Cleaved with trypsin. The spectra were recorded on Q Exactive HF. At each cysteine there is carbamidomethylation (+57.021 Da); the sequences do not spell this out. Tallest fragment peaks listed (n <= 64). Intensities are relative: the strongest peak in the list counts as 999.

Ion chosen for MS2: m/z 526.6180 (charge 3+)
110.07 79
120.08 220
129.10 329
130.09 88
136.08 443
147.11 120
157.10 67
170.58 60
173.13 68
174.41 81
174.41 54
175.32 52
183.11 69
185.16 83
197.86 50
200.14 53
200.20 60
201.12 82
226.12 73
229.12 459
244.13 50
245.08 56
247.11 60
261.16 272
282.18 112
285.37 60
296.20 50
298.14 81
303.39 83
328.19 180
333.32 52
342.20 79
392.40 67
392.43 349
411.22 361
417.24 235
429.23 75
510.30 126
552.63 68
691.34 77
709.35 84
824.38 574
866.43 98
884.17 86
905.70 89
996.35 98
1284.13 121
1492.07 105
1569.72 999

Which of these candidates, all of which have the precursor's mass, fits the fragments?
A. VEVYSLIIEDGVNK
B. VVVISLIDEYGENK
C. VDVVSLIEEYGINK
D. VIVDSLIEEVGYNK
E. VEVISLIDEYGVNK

E

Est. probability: 99%
Labelled peaks:
- y1-H2O, 129.10
- y1-NH3, 130.09
- Imm-Y, 136.08
- y1, 147.11
- a2, 201.12
- b2, 229.12
- y2-NH3, 244.13
- y2, 261.16
- b3, 328.19
- EVI internal, 342.20
- y4, 417.24
- EVIS internal, 429.23
- b5-H2O, 510.30
- y6-H2O, 691.34
- y6, 709.35
- y7, 824.38